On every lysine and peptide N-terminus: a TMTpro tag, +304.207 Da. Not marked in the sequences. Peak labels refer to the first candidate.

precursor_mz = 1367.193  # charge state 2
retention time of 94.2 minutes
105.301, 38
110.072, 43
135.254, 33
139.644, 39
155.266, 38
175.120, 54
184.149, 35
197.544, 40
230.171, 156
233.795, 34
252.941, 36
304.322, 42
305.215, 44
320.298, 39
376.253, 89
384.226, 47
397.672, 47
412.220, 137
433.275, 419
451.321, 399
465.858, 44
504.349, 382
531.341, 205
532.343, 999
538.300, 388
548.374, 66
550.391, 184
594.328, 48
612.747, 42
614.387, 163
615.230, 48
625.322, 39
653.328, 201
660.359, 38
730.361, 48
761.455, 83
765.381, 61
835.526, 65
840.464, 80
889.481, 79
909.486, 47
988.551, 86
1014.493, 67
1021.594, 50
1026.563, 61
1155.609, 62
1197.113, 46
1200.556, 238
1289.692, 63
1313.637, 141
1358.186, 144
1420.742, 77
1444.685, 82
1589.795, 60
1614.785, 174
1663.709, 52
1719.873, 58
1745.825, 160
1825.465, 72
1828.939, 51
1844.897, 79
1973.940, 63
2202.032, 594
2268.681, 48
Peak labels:
- y1 +R, 175.120
- y4 +YTV, 538.300
- y5 +D, 653.328
- y8 +FVD, 1014.493
- y10 +GE, 1200.556
- y11 +L, 1313.637
- y12 +M, 1444.685
- y14 +GL, 1614.785
- y15 +M, 1745.825
- y16 +V, 1844.897
- y17 +E, 1973.940
- y19 +PM, 2202.032
- b1 +A, 376.253
- b2 +G, 433.275
- b3 +V, 532.343
- b6 +PME, 889.481
- b7 +V, 988.551
- b10 +MGL, 1289.692
- b11 +M, 1420.742
- b14 +LGE, 1719.873
- a3, 504.349
- precursor-H2O 2+, 1358.186
- cleaved tag, 305.215
Candidate peptides:
#1 AGVPMEVMGLMLGEFVDDYTVR (99%)
Modifications: only the fixed ones; Molecular formula: C115[13C]7H194N26[15N]2O36S3; Calculated monoisotopic mass: 2732.3548 Da; Matched intensity: 61%; Taxon: Mus musculus; Neutral mass: 2732.371 Da; Order taken from the database: P4-M5, G9-L10, G13-E14, F15-D17, Y19-V21

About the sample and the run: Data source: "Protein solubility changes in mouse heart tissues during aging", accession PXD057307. Taxon: Mus musculus. Proteins were subjected to digestion with trypsin. The instrument in this experiment was Q Exactive HF; ions were fragmented by HCD.